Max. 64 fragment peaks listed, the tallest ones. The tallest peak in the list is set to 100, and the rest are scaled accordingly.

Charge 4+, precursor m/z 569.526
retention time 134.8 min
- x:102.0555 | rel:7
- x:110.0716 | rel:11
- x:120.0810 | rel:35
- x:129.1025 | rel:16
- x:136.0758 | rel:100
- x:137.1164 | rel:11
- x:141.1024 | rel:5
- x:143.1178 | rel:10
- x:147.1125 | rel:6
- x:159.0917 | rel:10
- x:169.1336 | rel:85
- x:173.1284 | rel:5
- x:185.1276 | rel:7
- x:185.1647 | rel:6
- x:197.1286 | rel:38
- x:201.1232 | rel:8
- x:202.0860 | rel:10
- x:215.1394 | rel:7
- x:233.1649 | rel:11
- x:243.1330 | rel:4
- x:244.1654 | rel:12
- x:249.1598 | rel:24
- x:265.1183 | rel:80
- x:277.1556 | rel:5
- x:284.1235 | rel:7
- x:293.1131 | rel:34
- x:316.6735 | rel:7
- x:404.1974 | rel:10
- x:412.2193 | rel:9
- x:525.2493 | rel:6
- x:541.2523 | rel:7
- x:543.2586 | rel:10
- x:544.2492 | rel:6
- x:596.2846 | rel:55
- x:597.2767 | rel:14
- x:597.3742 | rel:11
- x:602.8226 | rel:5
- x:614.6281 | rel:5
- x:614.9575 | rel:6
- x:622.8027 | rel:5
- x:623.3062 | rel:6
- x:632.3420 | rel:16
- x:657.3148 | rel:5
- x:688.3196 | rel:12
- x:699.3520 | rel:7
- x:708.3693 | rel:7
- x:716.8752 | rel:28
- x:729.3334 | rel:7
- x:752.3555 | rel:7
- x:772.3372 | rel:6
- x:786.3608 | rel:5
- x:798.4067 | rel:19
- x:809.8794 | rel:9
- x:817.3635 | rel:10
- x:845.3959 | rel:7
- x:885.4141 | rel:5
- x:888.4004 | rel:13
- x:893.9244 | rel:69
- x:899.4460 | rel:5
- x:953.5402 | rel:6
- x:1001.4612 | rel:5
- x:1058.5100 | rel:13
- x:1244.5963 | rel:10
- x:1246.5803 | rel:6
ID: YEPVPADKMWGLAEFHC[Carbamidomethyl]PK [firm]
Chemical formula: C105H151N25O28S2
Calculated monoisotopic mass: 2274.0602 Da
Intensity explained: 72%
Bonds covered: 14 of 18
Observed mass: 2274.075 Da
Order not fixed by the main ion series: Y1-E2, P3-V4, K8-M9, G11-L12
What each peak is: 102.0555 [imm. E] | 110.0716 [imm. H] | 120.0810 [imm. F] | 129.1025 [y1-H2O+] | 136.0758 [imm. Y] | 147.1125 [y1+] | 159.0917 [imm. W] | 169.1336 [internal PV-CO] | 185.1276 [internal LA] | 197.1286 [internal PV] | 244.1654 [y2+] | 265.1183 [a2+] | 284.1235 [internal PAD] | 293.1131 [b2+] | 404.1974 [y3+] | 412.2193 [internal PADK] | 541.2523 [y4+] | 543.2586 [internal PADKM] | 596.2846 [y15+++] | 622.8027 [y10++] | 623.3062 [y10++ iso1] | 657.3148 [b6+] | 688.3196 [y5+] | 729.3334 [internal PADKMW] | 752.3555 [y12++] | 809.8794 [y13++] | 817.3635 [y6+] | 845.3959 [y14++] | 885.4141 [y15-NH3++] | 888.4004 [y7+] | 893.9244 [y15++] | 1058.5100 [y9+] | 1244.5963 [y10+]

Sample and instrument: Species of origin: Homo sapiens. The sample: material: FFPE prostate tissue; extract: whole cell protein extract; method: super-SILAC spike-in, SAX fractionation, Q Exactive. Digestion: trypsin. Fragment ions were generated by HCD.